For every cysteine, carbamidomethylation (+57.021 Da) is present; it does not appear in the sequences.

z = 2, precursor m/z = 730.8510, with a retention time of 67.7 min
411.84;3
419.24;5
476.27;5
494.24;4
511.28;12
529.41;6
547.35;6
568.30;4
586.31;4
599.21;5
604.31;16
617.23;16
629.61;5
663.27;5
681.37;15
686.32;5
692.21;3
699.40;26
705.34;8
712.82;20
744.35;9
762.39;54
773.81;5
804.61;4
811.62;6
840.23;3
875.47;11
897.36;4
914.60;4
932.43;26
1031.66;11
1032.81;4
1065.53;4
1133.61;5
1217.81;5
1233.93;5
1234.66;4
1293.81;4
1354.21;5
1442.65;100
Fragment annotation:
y(4)	547.35
y(5) +G	604.31
y(6) +T	705.34
y(7) +G	762.39
y(8) +I	875.47
y(9) +G	932.43
y(10) +V	1031.66
y(12)(2+) +TT	617.23
b(7)	699.40
y(7)-18	744.35
b(5)-18	511.28
b(6)-18	568.30
b(7)-18	681.37
y(10) isotope	1032.81
Proposed peptides:
1. NLTTVGIGTGEQDR: 99%
Modified residues: none
Mass error: -26.8 ppm
Bond coverage: 8 of 13
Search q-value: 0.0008
Taxon: Desulfonema magnum
Residues the ladder does not order: N1-L2, E11-R14

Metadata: Sample: Desulfonema magnum str. Montpellier. The digesting enzyme was trypsin. Spectra from Bruker Daltonics amaZon series. Fragment m/z values are accurate only to about 0.5.